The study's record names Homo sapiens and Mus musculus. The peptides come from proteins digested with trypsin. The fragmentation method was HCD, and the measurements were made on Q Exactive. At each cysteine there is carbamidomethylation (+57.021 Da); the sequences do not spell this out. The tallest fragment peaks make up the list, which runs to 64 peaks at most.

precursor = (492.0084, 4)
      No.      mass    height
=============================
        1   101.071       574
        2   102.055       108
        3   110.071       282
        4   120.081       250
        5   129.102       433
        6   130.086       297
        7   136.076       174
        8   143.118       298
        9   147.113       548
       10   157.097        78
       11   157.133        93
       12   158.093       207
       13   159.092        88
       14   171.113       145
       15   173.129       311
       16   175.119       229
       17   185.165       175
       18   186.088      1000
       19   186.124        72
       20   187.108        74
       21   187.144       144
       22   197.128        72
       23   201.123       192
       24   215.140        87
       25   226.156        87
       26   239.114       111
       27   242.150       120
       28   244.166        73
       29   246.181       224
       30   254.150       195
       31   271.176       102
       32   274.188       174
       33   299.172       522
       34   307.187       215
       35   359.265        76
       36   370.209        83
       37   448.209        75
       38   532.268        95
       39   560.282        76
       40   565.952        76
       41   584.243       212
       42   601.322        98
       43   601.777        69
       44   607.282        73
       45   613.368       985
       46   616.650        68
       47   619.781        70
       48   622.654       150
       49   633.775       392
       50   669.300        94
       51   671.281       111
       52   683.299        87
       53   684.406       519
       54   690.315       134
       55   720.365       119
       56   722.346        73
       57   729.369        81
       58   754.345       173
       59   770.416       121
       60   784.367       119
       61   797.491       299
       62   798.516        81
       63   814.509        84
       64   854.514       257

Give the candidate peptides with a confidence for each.
VGLTHTM[Oxidation]EHEDVIQIVK
Estimated probability: 0.99

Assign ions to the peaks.
101.071: Q immonium
102.055: E immonium
110.071: H immonium
129.102: a_2
130.086: y_1-NH3
147.113: y_1
157.097: b_2
244.166: y_4^2+
246.181: y_2
359.265: y_3
532.268: y_13^3+
565.952: y_14^3+
622.654: y_16^3+
633.775: b_11^2+
720.365: y_12-H2O^2+
729.369: y_12^2+
814.509: y_7

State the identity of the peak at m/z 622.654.
The signal at m/z 622.654 corresponds to y_16^3+, namely the last 16 residues (GLTHTMEHEDVIQIVK), charge 3+.

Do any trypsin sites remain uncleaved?
No, none.

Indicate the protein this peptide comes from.
Developmentally-regulated GTP-binding protein 2 (DRG2, P55039, Homo sapiens), residues 347 to 363; the same sequence is also encoded elsewhere (other genes: 1).